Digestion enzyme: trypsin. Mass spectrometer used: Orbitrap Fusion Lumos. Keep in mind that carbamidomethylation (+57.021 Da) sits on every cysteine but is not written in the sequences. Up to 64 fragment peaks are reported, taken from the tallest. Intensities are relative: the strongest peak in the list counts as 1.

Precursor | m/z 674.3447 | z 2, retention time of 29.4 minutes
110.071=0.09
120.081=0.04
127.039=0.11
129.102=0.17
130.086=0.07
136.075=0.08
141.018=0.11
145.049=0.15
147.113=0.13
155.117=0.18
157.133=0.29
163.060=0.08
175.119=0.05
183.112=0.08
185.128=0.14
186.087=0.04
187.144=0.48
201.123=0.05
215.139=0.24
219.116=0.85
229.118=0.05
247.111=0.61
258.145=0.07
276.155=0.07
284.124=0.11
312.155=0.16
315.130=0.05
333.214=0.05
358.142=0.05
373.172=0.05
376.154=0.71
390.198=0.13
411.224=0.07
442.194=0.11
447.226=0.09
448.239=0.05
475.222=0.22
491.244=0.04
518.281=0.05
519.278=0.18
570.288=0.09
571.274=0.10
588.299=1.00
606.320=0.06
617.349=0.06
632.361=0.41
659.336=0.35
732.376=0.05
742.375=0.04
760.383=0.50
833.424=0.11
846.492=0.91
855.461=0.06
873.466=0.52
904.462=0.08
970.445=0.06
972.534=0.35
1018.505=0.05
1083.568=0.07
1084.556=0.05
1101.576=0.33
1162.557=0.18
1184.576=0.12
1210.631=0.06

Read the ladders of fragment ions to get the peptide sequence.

Neutral mass 1346.675 Da (precursor m/z 674.3447, 2+).

In the y series, reading runs from the C-terminus and begins at water plus a proton (19.018):
y1 147.113: +128.095 = K
y2 276.155: +129.042 = E
y3 390.198: +114.043 = N
y4 491.244: +101.046 = T
y6 659.336: +168.092 = possibly A + P (order not shown)
y8 873.466: +214.130 = possibly L/I + T (order not shown)
y9 972.534: +99.068 = V
y10 1101.576: +129.042 = E
Last y -> MH+ (whole peptide): 246.11 = possibly M(+15.99) + V (order not shown)

b series, reading in from the N-terminus, initial value a proton (1.007):
b2 247.111: +246.104 = possibly M(+15.99) + V (order not shown)
b3 376.154: +129.043 = E
b4 475.222: +99.068 = V
b5 588.299: +113.077 = L/I
b7 760.383: +172.084 = possibly A + T (order not shown)

The complement of y 659.336 lies 101.05 from b 588.299: T
The complement of y 659.336 lies 71.03 from b 760.383: A
The complement of y 491.244 lies 97.06 from b 760.383: P

Sequence with mass gaps: {246.104}EVLTAPTNEK. Mass does not tell L from I, so L stands for either.

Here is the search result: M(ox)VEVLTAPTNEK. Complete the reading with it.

M(ox)V accounts for the 246.104 gap (calc. 246.104).
The whole peptide comes to 1346.675 Da, against 1346.675 measured.

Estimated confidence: confident, 99%
Annotation:
| m/z | ion |
|---|---|
| 129.102 | y1-18 |
| 130.086 | y1-17 |
| 147.113 | y1 |
| 183.112 | b2-64 |
| 187.144 | int. LT-28 |
| 201.123 | int. VE-28 |
| 215.139 | int. LT |
| 219.116 | a2 |
| 229.118 | int. VE |
| 247.111 | b2 |
| 258.145 | y2-18 |
| 276.155 | y2 |
| 312.155 | b3-64 |
| 358.142 | b3-18 |
| 373.172 | y3-17 |
| 376.154 | b3 |
| 390.198 | y3 |
| 411.224 | b4-64 |
| 442.194 | int. PTNE |
| 447.226 | a4 |
| 475.222 | b4 |
| 491.244 | y4 |
| 570.288 | b5-18 |
| 571.274 | y5-17 |
| 588.299 | b5 |
| 659.336 | y6 |
| 742.375 | b7-18 |
| 760.383 | b7 |
| 855.461 | y8-18 |
| 873.466 | y8 |
| 972.534 | y9 |
| 1083.568 | y10-18 |
| 1084.556 | y10-17 |
| 1101.576 | y10 |